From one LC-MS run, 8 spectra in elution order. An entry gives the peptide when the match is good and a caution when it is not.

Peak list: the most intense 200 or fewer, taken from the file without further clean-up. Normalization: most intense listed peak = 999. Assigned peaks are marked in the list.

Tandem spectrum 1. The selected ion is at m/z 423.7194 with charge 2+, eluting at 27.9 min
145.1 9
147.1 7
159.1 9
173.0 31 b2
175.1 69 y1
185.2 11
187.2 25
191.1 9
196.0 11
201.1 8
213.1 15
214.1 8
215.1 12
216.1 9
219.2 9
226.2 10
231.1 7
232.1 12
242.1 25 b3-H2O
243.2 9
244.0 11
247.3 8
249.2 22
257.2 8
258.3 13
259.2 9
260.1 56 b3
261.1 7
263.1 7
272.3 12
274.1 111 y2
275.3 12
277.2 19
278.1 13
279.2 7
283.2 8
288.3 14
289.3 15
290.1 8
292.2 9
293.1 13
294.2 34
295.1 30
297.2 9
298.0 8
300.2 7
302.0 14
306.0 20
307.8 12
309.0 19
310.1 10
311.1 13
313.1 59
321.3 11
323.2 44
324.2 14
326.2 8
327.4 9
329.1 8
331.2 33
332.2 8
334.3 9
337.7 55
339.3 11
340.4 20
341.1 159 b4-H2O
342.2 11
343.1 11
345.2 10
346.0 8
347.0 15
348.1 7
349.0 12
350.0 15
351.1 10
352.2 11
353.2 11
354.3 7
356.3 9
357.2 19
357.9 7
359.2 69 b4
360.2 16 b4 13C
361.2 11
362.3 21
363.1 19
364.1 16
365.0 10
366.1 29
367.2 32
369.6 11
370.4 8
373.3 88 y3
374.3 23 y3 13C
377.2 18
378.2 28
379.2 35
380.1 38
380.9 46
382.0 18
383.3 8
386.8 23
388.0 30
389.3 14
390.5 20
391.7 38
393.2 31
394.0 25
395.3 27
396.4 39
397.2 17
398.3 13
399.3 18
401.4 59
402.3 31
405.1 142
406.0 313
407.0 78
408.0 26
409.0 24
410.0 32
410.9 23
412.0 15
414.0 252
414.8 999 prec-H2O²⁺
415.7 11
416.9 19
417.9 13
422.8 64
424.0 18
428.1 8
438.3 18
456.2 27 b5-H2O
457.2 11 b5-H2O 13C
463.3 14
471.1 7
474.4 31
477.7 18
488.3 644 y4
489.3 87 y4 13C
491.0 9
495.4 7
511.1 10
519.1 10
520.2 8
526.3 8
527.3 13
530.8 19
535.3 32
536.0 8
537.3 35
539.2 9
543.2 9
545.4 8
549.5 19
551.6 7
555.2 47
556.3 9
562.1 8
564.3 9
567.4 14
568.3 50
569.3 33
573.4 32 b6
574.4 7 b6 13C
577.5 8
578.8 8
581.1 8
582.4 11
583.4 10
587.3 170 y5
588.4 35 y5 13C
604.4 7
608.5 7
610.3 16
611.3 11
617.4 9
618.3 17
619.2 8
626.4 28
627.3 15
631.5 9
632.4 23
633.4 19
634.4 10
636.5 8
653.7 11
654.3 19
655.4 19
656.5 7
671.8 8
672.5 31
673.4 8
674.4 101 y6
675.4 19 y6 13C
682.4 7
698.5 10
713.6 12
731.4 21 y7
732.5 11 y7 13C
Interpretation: N(deam)GSVDVVR [firm]
Modified residues: deamidation on N1
Formula: C34H59N11O14
Calculated monoisotopic mass: 845.4243 Da
Bond coverage: 7 of 7
Protein match: NHL repeat-containing protein (SAMN02745229_03861, A0A1M6F7A3)
Location: 265-272

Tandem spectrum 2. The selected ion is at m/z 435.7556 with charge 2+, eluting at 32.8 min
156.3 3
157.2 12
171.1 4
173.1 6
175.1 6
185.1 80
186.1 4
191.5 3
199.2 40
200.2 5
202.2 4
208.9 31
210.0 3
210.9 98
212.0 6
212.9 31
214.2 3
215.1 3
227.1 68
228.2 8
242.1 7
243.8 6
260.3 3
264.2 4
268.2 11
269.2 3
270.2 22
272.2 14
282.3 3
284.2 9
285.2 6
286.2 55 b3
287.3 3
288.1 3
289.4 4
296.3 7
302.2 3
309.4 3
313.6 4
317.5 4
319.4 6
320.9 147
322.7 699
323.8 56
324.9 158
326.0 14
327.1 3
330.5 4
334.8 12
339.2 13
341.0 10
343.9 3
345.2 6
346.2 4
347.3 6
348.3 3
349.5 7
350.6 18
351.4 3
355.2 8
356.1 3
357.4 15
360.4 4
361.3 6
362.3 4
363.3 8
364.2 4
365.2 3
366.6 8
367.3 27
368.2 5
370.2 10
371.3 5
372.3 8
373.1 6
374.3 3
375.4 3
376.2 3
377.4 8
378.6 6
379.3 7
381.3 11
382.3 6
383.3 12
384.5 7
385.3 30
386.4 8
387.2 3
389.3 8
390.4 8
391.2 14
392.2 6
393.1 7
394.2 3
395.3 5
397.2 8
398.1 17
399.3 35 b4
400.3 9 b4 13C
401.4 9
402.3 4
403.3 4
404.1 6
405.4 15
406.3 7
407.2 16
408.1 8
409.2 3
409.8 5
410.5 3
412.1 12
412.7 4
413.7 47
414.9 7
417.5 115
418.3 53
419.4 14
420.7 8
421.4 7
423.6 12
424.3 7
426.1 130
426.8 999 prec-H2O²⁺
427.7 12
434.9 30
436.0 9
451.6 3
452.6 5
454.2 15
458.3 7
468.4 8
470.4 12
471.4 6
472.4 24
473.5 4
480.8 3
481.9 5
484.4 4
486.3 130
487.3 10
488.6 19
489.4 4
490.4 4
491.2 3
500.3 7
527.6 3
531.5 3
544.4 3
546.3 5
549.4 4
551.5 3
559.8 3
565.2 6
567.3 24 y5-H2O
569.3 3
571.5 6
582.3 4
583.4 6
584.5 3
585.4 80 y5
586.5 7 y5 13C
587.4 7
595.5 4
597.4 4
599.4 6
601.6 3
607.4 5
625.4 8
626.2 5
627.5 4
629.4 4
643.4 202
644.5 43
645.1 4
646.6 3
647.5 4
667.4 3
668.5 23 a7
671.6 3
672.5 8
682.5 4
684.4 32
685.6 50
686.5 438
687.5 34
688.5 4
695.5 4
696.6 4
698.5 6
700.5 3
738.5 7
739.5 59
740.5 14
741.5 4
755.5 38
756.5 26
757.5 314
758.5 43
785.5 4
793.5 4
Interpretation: GN(deam)ILTVPR [tentative]; alternatively LATIPMPK [speculative]

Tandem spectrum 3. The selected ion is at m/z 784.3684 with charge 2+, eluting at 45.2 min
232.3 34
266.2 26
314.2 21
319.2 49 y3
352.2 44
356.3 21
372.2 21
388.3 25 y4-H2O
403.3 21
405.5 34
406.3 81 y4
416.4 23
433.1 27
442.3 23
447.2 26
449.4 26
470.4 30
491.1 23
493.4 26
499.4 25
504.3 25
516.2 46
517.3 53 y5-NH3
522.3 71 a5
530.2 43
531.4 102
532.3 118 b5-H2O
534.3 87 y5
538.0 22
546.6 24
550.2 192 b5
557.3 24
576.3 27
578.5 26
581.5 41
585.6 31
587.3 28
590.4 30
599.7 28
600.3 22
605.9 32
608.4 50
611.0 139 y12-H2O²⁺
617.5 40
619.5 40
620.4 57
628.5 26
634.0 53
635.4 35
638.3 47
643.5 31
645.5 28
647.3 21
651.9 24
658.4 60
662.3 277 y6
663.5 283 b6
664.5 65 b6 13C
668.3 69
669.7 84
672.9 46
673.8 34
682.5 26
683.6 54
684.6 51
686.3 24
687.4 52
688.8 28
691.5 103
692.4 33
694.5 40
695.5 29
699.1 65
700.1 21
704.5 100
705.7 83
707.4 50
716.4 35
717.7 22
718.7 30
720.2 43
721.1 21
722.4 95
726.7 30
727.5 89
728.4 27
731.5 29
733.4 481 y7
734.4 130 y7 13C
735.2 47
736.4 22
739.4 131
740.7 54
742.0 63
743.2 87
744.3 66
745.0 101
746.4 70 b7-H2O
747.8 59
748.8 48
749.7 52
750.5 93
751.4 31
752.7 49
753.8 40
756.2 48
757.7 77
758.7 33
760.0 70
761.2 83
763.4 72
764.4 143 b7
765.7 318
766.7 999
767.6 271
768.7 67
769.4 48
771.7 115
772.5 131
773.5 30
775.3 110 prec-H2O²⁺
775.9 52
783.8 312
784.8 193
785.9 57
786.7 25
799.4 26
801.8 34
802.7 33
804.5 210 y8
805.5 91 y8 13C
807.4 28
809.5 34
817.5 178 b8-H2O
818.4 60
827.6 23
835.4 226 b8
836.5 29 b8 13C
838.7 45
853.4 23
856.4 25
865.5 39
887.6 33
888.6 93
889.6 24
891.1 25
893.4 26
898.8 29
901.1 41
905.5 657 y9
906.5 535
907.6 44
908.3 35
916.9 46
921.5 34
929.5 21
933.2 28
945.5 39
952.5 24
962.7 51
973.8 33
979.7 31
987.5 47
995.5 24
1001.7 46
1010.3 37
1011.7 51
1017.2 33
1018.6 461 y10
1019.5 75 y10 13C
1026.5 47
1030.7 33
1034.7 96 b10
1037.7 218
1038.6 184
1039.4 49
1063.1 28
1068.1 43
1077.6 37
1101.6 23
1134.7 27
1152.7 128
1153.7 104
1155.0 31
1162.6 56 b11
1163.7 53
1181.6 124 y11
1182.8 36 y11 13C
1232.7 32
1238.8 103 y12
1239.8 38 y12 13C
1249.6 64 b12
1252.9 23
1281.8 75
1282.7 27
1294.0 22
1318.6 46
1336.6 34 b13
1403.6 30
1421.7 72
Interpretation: N(deam)DVGYITAAQQSSGR [good]
Modified residues: deamidation on N1
Formula: C64H102N20O26
Calculated monoisotopic mass: 1566.7274 Da
Bond coverage: 11 of 14
Protein match: Putative cell wall binding repeat-containing protein (SAMN02745229_04032, A0A1M6G673)
Location: 893-907

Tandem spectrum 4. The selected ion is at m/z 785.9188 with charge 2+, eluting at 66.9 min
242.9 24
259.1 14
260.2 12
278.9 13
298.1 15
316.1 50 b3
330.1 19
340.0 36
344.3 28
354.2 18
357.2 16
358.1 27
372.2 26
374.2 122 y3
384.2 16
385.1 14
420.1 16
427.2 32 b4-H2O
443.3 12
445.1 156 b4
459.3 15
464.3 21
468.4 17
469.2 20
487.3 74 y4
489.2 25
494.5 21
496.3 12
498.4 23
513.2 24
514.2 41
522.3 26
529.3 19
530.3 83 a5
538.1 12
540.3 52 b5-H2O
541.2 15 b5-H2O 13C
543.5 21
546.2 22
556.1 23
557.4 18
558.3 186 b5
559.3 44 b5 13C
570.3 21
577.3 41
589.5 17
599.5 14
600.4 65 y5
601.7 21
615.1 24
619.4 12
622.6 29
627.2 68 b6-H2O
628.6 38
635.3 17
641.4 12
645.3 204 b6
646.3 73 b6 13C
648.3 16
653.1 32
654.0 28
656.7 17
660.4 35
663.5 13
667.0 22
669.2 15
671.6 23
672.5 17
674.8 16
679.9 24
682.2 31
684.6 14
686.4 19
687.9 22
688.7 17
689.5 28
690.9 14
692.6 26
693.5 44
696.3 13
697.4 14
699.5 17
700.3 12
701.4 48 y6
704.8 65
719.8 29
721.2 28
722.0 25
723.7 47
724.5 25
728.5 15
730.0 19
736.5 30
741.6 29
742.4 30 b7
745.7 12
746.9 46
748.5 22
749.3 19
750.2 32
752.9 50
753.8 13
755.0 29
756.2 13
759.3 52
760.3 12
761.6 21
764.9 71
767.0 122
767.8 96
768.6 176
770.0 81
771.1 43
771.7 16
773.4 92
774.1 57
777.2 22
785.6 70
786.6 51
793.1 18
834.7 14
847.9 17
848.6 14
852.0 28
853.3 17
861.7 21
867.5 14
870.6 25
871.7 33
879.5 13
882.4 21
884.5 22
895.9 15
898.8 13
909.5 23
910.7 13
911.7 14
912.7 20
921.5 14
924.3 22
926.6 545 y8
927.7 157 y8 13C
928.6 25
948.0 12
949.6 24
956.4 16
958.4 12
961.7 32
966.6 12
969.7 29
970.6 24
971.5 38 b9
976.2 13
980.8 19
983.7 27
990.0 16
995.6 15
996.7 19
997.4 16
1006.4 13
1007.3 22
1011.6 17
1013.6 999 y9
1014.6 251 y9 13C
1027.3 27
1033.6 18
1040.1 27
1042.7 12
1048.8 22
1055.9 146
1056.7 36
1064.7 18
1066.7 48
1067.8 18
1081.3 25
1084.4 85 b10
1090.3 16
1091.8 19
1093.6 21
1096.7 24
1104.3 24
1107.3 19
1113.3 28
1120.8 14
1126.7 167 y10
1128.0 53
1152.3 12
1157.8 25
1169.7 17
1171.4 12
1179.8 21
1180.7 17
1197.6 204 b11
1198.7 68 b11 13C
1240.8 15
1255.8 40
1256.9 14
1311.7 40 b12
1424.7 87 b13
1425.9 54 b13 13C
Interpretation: DAEEISPQTLINIK [firm]
Modified residues: none
Formula: C68H115N17O25
Calculated monoisotopic mass: 1569.8250 Da
Bond coverage: 11 of 13
Protein match: DNA-directed RNA polymerase subunit beta (rpoB, A0A1M5ZRY5)
Location: 466-479

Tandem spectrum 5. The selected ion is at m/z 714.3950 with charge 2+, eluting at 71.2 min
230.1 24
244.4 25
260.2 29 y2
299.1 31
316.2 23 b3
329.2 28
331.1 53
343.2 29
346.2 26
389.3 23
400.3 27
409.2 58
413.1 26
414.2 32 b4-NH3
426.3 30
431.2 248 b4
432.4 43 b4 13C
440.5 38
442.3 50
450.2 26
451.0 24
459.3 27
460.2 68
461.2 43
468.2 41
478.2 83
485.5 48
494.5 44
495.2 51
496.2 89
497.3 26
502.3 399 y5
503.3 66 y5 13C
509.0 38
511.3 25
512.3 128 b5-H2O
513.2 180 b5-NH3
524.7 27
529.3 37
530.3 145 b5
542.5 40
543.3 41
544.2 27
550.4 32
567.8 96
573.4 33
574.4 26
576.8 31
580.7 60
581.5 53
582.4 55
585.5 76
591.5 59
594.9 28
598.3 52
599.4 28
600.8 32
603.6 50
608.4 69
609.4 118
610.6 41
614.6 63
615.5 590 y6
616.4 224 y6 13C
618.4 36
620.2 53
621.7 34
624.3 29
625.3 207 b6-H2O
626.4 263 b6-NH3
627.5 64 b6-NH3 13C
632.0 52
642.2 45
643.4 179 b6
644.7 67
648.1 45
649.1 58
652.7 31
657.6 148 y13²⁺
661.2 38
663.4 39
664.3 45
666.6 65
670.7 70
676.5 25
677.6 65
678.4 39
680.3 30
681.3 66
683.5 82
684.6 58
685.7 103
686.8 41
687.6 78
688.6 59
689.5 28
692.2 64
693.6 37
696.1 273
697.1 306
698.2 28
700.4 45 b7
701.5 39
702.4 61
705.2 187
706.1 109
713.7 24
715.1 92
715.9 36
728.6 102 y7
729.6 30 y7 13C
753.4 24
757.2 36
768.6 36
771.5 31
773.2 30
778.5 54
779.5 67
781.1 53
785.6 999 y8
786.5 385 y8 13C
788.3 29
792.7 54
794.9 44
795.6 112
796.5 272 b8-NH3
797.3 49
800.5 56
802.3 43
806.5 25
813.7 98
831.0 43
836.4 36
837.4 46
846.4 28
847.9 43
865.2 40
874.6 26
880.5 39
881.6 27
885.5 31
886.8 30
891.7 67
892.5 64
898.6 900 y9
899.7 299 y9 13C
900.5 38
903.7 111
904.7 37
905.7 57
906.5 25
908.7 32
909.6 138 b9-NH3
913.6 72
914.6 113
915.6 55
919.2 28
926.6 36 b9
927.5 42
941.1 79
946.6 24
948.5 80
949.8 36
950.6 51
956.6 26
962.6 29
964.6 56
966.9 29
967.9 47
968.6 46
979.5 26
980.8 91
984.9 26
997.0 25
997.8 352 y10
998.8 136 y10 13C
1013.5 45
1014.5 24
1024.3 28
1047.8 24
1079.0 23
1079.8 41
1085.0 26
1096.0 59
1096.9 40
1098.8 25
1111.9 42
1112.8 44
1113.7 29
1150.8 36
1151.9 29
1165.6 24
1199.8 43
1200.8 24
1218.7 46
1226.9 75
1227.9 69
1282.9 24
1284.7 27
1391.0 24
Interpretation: NSNN(deam)VLGIIAGNIK [tentative]; alternatively NSN(deam)NVLGIIAGNIK [speculative]
Protein match: Maltose/maltodextrin transport system permease protein (SAMN02745229_03143, A0A1M6BE42)
Location: 4-17

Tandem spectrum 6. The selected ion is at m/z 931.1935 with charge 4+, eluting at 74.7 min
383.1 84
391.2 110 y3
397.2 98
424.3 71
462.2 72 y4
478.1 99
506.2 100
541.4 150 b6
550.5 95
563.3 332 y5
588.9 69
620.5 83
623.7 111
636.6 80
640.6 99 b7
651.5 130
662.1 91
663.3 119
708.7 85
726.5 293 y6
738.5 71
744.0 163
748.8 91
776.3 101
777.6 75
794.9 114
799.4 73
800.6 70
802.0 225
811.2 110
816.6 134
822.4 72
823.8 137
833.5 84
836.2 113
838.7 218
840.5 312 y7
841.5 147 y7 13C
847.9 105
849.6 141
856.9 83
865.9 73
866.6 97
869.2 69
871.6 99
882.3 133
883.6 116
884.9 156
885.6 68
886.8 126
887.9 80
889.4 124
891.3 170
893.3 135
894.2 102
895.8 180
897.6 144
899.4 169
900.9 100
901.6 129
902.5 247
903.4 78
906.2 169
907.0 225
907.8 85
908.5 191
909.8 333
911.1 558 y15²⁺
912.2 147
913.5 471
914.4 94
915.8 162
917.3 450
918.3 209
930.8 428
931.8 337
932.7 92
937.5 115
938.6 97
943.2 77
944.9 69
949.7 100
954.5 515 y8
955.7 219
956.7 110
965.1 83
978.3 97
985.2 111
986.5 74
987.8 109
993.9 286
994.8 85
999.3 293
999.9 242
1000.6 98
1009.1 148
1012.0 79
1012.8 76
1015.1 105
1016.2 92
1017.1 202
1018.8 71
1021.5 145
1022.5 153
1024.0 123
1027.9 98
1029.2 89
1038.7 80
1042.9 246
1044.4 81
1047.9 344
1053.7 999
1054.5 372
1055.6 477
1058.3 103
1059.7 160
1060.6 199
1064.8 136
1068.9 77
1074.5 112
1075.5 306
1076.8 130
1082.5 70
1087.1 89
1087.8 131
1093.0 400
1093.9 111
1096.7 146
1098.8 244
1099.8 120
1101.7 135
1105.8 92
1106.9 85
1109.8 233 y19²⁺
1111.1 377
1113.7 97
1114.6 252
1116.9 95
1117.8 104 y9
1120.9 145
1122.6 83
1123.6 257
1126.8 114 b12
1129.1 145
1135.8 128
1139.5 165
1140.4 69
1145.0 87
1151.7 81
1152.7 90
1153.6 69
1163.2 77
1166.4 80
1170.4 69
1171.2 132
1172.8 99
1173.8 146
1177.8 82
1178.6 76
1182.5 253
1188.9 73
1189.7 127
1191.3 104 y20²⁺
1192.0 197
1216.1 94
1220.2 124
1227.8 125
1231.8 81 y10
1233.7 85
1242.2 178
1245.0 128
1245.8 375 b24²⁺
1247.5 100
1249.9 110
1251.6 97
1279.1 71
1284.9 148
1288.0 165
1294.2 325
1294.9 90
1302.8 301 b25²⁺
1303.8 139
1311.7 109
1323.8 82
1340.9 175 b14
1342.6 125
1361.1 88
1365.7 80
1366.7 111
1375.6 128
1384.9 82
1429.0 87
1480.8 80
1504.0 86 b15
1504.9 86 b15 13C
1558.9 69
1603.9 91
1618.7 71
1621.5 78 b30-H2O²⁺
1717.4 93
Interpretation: IGSVALVDEAGNLTYVIKGDTEDENYNNYTATDR via the M+1 peak [fair]; alternatively IGSVALVDEAGNLTYVIKGDTEDEN(deam)YNNYTATDR [speculative]
Protein match: Ig-like domain (Group 3) (SAMN02745229_03264, A0A1M6C3D4)
Location: 555-588

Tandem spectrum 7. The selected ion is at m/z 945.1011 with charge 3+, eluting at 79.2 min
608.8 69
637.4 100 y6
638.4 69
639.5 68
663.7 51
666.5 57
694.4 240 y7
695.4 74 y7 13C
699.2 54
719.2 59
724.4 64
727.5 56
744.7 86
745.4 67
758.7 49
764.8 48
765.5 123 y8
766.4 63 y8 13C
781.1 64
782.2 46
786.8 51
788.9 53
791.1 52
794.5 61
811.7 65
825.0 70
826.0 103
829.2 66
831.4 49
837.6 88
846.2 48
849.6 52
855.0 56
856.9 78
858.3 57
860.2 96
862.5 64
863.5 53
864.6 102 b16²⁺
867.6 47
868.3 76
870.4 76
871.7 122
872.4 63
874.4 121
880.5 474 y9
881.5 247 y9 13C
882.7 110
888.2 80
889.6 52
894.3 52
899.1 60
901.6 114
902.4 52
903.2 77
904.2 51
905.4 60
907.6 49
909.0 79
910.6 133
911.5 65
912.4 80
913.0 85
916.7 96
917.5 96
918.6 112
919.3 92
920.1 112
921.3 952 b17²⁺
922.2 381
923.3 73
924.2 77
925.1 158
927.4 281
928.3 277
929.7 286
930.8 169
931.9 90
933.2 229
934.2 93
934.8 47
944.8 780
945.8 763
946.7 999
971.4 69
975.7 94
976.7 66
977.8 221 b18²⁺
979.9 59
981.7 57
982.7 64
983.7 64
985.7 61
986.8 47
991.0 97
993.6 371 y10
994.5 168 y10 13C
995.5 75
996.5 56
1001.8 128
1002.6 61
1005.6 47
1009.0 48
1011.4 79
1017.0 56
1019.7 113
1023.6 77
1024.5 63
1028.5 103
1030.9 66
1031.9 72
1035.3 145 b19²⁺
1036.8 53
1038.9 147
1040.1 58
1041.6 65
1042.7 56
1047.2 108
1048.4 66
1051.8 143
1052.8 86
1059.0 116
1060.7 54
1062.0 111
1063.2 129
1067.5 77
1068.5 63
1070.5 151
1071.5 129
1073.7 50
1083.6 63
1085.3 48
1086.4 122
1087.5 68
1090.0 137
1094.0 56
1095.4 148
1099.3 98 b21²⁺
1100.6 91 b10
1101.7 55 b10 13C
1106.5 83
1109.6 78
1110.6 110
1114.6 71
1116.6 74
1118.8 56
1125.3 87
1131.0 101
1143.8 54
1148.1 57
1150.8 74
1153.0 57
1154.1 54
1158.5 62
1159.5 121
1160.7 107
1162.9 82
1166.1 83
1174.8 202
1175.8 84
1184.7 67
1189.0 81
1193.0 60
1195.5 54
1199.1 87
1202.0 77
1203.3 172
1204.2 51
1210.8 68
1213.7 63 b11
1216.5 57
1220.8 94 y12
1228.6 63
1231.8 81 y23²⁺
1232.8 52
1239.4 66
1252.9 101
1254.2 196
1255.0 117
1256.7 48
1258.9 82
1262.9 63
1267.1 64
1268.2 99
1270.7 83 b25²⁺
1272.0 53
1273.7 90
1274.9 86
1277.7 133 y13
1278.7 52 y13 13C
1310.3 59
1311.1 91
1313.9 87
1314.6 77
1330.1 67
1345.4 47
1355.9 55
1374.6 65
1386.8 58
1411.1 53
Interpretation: NSVAFM(ox)N(deam)GYVLDEVGNLIDAGN(deam)GNGFK [speculative]; alternatively NSVAFM(ox)N(deam)GYVLDEVGNLIDAGNGN(deam)GFK [speculative]; alternatively N(deam)SVAFM(ox)NGYVLDEVGNLIDAGN(deam)GNGFK [speculative]; alternatively N(deam)SVAFM(ox)NGYVLDEVGNLIDAGNGN(deam)GFK [speculative]

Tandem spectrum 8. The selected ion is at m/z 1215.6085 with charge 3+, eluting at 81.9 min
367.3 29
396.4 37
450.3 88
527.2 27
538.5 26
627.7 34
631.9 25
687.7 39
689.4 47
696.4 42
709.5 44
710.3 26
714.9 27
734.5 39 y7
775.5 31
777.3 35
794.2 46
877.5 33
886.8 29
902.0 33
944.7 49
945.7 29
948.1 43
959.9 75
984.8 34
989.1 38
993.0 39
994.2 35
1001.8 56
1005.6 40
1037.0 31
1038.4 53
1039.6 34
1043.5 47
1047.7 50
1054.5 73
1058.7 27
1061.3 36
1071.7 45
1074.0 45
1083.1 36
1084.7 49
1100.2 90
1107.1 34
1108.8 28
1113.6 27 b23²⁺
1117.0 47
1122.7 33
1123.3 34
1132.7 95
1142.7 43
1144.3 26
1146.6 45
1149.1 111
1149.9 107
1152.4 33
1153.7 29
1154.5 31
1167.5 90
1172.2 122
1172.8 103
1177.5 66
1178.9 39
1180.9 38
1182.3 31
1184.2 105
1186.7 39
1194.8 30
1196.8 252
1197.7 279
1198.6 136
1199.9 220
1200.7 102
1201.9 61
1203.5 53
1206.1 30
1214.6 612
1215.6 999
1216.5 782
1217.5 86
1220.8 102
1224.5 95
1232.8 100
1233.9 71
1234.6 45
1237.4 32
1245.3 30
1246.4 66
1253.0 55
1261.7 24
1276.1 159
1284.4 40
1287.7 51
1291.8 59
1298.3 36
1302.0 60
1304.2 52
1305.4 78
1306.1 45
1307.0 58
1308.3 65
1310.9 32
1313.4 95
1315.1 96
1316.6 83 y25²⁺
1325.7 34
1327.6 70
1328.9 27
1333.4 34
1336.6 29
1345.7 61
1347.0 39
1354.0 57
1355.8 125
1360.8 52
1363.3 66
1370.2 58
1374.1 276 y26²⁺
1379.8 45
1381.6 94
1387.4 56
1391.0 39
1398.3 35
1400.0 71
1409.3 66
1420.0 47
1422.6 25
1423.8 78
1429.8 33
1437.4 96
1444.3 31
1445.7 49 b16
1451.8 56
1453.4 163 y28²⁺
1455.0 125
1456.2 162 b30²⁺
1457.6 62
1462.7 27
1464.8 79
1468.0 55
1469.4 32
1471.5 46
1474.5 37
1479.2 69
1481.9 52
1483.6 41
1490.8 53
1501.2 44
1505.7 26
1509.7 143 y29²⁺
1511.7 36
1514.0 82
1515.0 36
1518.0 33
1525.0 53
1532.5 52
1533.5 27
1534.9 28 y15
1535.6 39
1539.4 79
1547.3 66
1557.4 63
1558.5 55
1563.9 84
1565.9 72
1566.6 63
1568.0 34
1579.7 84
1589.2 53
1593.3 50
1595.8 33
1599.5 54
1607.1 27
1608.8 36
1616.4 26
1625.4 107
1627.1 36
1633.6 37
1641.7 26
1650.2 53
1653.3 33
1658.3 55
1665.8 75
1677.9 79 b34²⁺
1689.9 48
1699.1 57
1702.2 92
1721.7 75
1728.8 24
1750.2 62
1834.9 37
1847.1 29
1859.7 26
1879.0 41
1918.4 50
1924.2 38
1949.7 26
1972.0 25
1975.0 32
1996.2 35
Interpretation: AAAGSGVIISADGYIVTN(deam)NHVVDGADELTVSLNEGSK [tentative]; alternatively AAAGSGVIISADGYIVTNN(deam)HVVDGADELTVSLNEGSK [tentative]

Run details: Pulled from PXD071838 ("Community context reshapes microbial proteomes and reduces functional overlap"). Pellets sonicated, supernatant proteins enriched with StrataClean beads; SDS-PAGE lanes cut and in-gel digested (pairwise pellets: S-Trap plus basic pH RP fractionation). C18 nanoLC 100 min gradient, CID on LTQ Orbitrap, Orbitrap Velos Pro or Orbitrap Elite. Digestion protease: trypsin. Fragmentation was carried out by CID. Low-resolution MS/MS; allow 0.5 m/z on fragment masses.